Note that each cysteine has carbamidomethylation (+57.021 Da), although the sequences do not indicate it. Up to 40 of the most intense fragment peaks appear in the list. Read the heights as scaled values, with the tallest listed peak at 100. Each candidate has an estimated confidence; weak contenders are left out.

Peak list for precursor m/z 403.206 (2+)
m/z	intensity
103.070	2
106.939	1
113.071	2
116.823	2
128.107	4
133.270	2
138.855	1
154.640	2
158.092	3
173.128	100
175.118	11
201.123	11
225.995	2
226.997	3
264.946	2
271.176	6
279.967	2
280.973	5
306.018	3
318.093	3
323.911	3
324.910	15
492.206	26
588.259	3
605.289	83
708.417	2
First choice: TVIDDSR
Chance of being right: 40%
Runners-up: TVLDDSR [40%]
I/L variants: identical fragment masses.
Neutral mass: 804.397 Da
Ions assigned (best match):
m/z 158.09: y(1)-NH3
m/z 173.13: a(2)
m/z 175.12: y(1)
m/z 201.12: b(2)
m/z 318.09: int(DDS)
m/z 492.21: y(4)
m/z 588.26: y(5)-NH3
m/z 605.29: y(5)

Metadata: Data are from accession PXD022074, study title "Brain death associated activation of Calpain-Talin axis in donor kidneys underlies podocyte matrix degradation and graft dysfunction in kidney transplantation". Organism(s): Homo sapiens. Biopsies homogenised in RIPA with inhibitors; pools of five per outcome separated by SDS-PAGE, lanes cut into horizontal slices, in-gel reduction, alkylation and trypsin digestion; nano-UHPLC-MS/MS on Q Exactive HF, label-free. Experimental condition: run type: fraction series; material: kidney cortex biopsy, pooled; fraction: gel slice 21. Protease: trypsin. The spectra were recorded on Q Exactive HF.